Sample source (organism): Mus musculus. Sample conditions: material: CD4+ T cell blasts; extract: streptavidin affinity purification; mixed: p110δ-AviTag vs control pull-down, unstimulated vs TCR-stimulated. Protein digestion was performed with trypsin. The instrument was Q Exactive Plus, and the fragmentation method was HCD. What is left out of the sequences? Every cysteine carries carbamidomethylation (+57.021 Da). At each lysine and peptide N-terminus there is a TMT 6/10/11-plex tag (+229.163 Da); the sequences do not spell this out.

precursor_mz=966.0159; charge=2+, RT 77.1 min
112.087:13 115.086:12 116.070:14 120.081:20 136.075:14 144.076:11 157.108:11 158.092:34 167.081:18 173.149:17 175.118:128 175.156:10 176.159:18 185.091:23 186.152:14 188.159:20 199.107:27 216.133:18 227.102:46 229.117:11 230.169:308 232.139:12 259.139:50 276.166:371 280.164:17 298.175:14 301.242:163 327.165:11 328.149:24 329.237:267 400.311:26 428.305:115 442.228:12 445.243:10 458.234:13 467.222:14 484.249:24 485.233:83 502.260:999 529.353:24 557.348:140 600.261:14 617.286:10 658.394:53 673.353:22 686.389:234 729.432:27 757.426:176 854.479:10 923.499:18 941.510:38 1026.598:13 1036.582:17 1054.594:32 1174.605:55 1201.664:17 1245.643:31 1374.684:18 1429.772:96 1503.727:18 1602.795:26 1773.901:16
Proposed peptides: {"VVEEAPSIFLDPETR": "99%"}
Chemical formula: C84[13C]4H140N19[15N]O28
Precursor mass error: -4.0 ppm
Explained intensity: 95%
Cleavages seen: 13 of 14
Protein: Propionyl-CoA carboxylase alpha chain, mitochondrial (Pcca, Q91ZA3)
Residues: 295-309
Precursor neutral mass: 1930.017 Da
Assignments: y4 = 502.260 | y2 = 276.166 | intact tag = 230.169 | b1 = 329.237 | b4 = 686.389 | b5 = 757.426 | a1 = 301.242 | b3 = 557.348 | y1 = 175.118 | b2 = 428.305 | b11 = 1429.772 | y4-NH3 = 485.233 | y10 = 1174.605 | a4 = 658.394 | y2-NH3 = 259.139 | int. PE = 227.102 | b7 = 941.510 | y1-NH3 = 158.092 | b8 = 1054.594 | y11 = 1245.643 | a5 = 729.432 | int. PE-CO = 199.107 | y14 = 1602.795 | a2 = 400.311 | a3 = 529.353 | y4-H2O = 484.249 | int. PET = 328.149 | int. PS = 185.091 | int. PSIFLD = 673.353 | F immonium = 120.081 | y12 = 1374.684 | y13 = 1503.727 | int. PS-H2O = 167.081 | b7-H2O = 923.499 | b9 = 1201.664 | b8-H2O = 1036.582 | int. PSI-H2O = 280.164 | y5-NH3 = 600.261 | int. PSI = 298.175 | a8 = 1026.598 | R-NH3 immonium = 112.087 | int. VE = 229.117 | y1-H2O = 157.108 | int. PSIF = 445.243 | y5 = 617.286 | b6 = 854.479